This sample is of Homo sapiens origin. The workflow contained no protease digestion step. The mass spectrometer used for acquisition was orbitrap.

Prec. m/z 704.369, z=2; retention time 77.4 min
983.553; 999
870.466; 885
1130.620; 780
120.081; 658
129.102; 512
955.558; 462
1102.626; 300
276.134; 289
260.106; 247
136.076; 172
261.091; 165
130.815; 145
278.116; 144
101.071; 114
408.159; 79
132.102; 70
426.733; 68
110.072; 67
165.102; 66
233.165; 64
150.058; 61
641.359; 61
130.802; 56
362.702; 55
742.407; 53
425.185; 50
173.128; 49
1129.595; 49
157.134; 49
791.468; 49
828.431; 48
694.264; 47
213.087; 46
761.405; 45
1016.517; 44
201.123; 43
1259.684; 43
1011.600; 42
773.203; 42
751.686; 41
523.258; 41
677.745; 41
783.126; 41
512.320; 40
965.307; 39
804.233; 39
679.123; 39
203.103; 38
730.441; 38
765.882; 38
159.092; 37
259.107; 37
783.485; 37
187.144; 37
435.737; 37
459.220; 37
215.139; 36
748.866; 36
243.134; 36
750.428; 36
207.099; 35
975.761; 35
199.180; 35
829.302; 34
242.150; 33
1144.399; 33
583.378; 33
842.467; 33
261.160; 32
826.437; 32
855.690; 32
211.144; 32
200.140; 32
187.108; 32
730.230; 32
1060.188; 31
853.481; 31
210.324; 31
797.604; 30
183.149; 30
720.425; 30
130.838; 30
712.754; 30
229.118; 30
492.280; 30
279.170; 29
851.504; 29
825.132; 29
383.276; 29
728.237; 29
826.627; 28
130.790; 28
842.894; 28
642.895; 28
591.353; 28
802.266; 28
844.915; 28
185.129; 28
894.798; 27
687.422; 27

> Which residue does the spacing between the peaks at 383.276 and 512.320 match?
They sit 129.044 apart, and that matches glutamate (E) (residue mass 129.043).

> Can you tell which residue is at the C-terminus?
Methionine, symbol M.

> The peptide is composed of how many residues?
Residues: 11.

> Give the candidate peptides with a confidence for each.
RLIEETQIFQM, 0.99

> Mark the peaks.
150.06 -> y1 | 278.12 -> y2 | 425.19 -> y3 | 383.28 -> b3 | 512.32 -> b4 | 641.36 -> b5 | 742.41 -> b6 | 870.47 -> b7 | 435.74 -> b7^2 | 983.55 -> b8 | 492.28 -> b8^2 | 1130.62 -> b9 | 260.11 -> y2-H2O | 261.09 -> y2-NH3 | 408.16 -> y3-NH3 | 362.70 -> b6-H2O^2 | 426.73 -> b7-H2O^2 | 842.47 -> a7 | 955.56 -> a8 | 1102.63 -> a9 | 215.14 -> internal IE-CO | 233.17 -> internal IF-CO | 242.15 -> internal QI | 243.13 -> internal IE | 261.16 -> internal IF | 276.13 -> internal FQ | 101.07 -> imm(Q) | 120.08 -> imm(F)

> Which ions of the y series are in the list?
y1, y2 and y3.

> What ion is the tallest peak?
m/z 983.553 is due to b8, that is, the first 8 residues (RLIEETQI), charge 1+.

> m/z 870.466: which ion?
It is b7 at m/z 870.466: the first 7 residues (RLIEETQ), charge 1+.

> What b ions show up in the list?
b3, b4, b5, b6, b7, b8 and b9.